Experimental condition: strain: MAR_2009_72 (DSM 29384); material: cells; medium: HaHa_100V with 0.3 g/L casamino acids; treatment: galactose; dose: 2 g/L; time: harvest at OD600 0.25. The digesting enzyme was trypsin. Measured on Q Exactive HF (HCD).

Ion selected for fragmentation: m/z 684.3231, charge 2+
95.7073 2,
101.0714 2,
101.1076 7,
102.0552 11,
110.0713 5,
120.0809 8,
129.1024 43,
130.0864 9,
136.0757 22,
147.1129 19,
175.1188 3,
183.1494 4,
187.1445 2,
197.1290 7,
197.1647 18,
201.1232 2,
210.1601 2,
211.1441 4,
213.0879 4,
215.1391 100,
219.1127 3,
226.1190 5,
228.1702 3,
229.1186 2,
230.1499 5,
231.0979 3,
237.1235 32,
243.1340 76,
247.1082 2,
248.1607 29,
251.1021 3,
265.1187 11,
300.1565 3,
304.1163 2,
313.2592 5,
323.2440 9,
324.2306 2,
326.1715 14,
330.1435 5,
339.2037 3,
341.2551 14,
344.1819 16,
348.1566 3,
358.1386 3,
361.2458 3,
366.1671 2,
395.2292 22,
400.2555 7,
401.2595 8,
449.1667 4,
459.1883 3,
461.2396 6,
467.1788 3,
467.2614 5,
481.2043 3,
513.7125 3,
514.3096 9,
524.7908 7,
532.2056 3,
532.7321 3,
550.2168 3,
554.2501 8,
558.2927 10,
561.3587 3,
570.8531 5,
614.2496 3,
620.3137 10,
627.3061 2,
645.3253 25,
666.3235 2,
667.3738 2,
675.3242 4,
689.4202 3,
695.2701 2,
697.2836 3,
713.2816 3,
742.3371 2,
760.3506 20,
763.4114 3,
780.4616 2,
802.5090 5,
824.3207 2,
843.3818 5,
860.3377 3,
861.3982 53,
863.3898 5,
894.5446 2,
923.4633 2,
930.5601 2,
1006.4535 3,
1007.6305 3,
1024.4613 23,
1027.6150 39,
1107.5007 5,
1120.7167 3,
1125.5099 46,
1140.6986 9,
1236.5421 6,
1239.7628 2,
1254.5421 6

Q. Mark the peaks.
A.
a(2): 215.1391
b(2): 243.1340
y(7): 861.3982
y(9): 1125.5099
y(1)-18: 129.1024
internal TY-28: 237.1235
y(2): 248.1607
y(5): 645.3253
y(8): 1024.4613
y(3): 395.2292
imm. Y: 136.0757
y(6): 760.3506
y(1): 147.1129
b(3): 344.1819
b(3)-18: 326.1715
internal TY: 265.1187
imm. E: 102.0552
y(4): 558.2927
y(1)-17: 130.0864
imm. F: 120.0809
y(9)-18^2: 554.2501
imm. K: 101.1076
y(10): 1254.5421
y(10)-18: 1236.5421
y(7)-18: 843.3818
y(9)-18: 1107.5007
y(2)-18: 230.1499
internal ET-18: 213.0879
internal SY: 251.1021
internal TYT-18: 348.1566
y(8)-18: 1006.4535
internal ET: 231.0979
internal YTDS: 467.1788
internal TYT: 366.1671
internal TY-18: 247.1082
internal TDS: 304.1163
y(6)-18: 742.3371

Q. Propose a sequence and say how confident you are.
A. LETYTDSYFTK
Confidence: secure, 99%
Looks chimeric with: KVLPQLQSILTK/2 at m/z 684.44, with b(2) 228.1702, b(3) 341.2551, y(3) 361.2458, y(5) 561.3587, y(6) 689.4202, y(7) 802.5090, b(8) 894.5446, y(8) 930.5601, b(9) 1007.6305, y(9) 1027.6150, b(10) 1120.7167, y(10) 1140.6986, y(11) 1239.7628